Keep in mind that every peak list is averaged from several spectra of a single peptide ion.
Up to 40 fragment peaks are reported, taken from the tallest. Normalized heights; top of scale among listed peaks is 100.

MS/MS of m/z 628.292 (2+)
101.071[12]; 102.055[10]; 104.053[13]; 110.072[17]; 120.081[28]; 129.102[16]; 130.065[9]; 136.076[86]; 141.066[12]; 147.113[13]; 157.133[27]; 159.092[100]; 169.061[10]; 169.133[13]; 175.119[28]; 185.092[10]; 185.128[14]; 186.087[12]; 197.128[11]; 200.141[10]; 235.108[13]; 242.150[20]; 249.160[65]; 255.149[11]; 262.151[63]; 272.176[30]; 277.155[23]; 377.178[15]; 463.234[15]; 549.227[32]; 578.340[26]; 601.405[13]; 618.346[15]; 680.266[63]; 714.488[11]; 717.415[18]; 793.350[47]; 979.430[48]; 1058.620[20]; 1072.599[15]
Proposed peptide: YLWLMGDDSR
Posterior probability: 0.99
Could also be: none found
Protein match: Uncharacterized oxidoreductase YciK (yciK, P31808)
Position in protein: 224-233
Protein's organism: Escherichia coli
Order taken from the database: Y1-L2, G6-D7
Explained peaks: 175.119: y1 | 262.151: y2 | 377.178: y3 | 549.227: y5 | 680.266: y6 | 793.350: y7 | 979.430: y8 | 277.155: b2 | 463.234: b3 | 249.160: a2 | 104.053: immonium M | 136.076: immonium Y | 159.092: immonium W

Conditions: The origin of the sample is Escherichia coli. Fragmented by HCD.